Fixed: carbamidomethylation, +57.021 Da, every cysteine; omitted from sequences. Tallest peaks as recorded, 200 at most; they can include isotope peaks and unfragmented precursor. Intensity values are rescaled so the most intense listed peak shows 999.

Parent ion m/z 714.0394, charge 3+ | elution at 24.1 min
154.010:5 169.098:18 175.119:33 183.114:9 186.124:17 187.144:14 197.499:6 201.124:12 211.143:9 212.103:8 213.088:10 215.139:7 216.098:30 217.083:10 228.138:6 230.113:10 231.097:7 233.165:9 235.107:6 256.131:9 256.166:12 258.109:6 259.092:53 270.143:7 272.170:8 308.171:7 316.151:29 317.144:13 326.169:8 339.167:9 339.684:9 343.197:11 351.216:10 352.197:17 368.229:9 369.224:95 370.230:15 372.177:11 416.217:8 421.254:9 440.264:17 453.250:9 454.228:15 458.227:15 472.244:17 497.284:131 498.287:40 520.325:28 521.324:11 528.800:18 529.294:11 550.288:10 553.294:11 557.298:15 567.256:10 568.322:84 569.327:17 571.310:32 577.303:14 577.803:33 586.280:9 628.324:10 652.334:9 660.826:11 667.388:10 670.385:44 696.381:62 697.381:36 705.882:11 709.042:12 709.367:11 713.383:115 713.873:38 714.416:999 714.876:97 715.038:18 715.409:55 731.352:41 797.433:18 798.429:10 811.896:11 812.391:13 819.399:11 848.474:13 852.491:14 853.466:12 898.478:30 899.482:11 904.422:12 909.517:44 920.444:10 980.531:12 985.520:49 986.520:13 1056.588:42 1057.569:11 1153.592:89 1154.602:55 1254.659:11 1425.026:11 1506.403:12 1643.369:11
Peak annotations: 169.098 = PA internal | 175.119 = y1 | 183.114 = IS-H2O internal | 201.124 = IS internal | 212.103 = QT-H2O internal | 216.098 = SQ internal | 217.083 = SE internal | 230.113 = QT internal | 256.131 = PAS internal | 256.166 = b3 | 272.170 = y2 | 316.151 = SEV internal | 317.144 = SQT internal | 343.197 = b4 | 351.216 = y3-H2O | 352.197 = y3-NH3 | 369.224 = y3 | 370.230 = y3 iso1 | 416.217 = VSQT internal | 440.264 = y4 | 454.228 = b5-H2O | 458.227 = PASTT internal | 472.244 = b5 | 497.284 = y5 | 498.287 = y5 iso1 | 553.294 = b6-H2O | 568.322 = y6 | 569.327 = y6 iso1 | 571.310 = b6 | 577.303 = y12(2+) | 577.803 = y12(2+) iso1 | 670.385 = b7 | 696.381 = y7 | 697.381 = y7 iso1 | 797.433 = y8 | 898.478 = y9 | 899.482 = y9 iso1 | 985.520 = y10 | 986.520 = y10 iso1 | 1153.592 = y12 | 1154.602 = y12 iso1 | 1254.659 = y13
Sequence: AAISEVVSQTPASTTQAGAPPR as its M+1 isotope
Reliability: 0.90
Molecular formula: C90H151N27O33
Calculated monoisotopic mass: 2138.0968 Da
Intensity explained: 37%
Cleavages seen: 17 of 21
Protein match: Calpastatin (CAST, P20810)
Protein positions: 537-558
Taxon: Homo sapiens
Order taken from the database: A1-I3, S8-Q9, P11-A12

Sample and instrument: Derived from Homo sapiens. Sample details: run type: fraction series; strain: Hep3B; material: cells; health: hepatocellular carcinoma; method: Q Exactive, data-dependent LC-MS/MS; fraction: fraction 4. The data were collected using HCD fragmentation.